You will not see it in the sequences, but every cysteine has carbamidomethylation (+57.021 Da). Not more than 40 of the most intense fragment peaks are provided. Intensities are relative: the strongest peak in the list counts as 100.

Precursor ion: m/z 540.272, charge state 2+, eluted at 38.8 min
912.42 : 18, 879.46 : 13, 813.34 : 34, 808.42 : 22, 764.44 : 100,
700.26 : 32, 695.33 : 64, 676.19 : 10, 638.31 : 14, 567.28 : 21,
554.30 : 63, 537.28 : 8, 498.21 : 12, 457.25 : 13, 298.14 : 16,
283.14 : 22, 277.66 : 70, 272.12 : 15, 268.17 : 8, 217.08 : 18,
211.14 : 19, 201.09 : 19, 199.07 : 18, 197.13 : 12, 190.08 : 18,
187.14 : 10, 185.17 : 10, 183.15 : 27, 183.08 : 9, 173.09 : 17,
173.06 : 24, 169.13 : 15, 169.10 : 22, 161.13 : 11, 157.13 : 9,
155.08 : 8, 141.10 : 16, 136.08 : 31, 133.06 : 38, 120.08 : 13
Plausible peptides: no peptide assigned

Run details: Species: Homo sapiens. Recorded for this sample: material: laser-microdissected kidney biopsy tissue (FFPE); clinical group: idiopathic nephrotic syndrome. Peptides were produced with trypsin as the protease. Fragment spectra were generated by HCD and measured on Orbitrap Exploris 480.